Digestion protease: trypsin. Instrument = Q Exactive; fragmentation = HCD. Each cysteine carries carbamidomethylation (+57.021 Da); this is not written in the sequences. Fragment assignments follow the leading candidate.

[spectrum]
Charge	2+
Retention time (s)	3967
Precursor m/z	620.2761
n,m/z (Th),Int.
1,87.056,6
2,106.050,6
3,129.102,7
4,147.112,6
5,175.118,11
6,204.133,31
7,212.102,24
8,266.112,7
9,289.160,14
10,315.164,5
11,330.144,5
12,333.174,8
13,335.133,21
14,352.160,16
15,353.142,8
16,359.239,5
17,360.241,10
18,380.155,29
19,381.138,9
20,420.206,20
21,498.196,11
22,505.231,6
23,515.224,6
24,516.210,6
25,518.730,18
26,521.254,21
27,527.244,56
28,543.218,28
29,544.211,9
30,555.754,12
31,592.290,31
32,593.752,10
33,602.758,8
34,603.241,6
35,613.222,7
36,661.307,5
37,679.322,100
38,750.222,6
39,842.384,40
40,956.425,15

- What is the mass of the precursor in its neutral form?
  1238.538 Da, where the mass equals 2 times (m/z − 1.00728).

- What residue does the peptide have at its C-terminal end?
  Lysine, i.e. K.

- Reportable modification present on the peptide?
  No modification to report.

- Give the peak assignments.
  y1 +K = 147.112, y2 +G = 204.133, y3 +E = 333.174, y4 +S = 420.206, y5 +T = 521.254, y6 +A = 592.290, y7 +S = 679.322, y8 +Y = 842.384, y9 +N = 956.425, y10^2+ +P = 527.244, y11^2+ +G = 555.754, y1-H2O = 129.102, y3-H2O = 315.164, y7-H2O = 661.307, y10-NH3^2+ = 518.730, b3-H2O = 266.112, b4-H2O = 380.155, b4-NH3 = 381.138, b5-H2O = 543.218, int PN = 212.102, immonium N = 87.056

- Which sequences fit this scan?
  EGPNYSATSEGK
Reliability: almost certain, 99%
Other candidates: n/a

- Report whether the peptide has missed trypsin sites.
  None were missed.

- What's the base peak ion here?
  Ion: y7. m/z: 679.322. Corresponds to the last 7 residues (SATSEGK), charge 1+.